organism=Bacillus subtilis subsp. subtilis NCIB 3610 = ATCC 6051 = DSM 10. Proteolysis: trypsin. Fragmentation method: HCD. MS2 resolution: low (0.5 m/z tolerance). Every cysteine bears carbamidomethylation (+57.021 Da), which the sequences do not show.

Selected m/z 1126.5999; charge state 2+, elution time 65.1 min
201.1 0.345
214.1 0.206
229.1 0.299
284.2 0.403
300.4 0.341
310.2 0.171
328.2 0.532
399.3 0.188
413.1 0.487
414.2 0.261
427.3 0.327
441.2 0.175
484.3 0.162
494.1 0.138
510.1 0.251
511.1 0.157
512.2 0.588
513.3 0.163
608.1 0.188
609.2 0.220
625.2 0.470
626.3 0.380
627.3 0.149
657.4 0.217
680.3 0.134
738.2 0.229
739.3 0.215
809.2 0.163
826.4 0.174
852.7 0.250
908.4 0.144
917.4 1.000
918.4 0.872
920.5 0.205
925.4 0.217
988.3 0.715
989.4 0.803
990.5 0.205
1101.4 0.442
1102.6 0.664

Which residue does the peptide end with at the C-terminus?
Residue: lysine (K).

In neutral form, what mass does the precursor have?
2251.185 Da, from (m/z − 1.00728) × 2.

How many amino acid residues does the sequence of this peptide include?
20 residues.

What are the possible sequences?
- SIVNPGEEVIILAPYFAEYK, probability 0.99

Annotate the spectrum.
201.1 [b2], 300.4 [b3], 310.2 [y2], 494.1 [b5-NH3], 510.1 [y4], 608.1 [y10++], 657.4 [y5], 680.3 [b7-NH3], 809.2 [b8-NH3], 826.4 [b8], 908.4 [b9-NH3], 917.4 [y7], 925.4 [b9], 988.3 [y8], 1101.4 [y9]

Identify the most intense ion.
m/z 917.4 is assigned as y7, that is, the last 7 residues (PYFAEYK), charge 1+.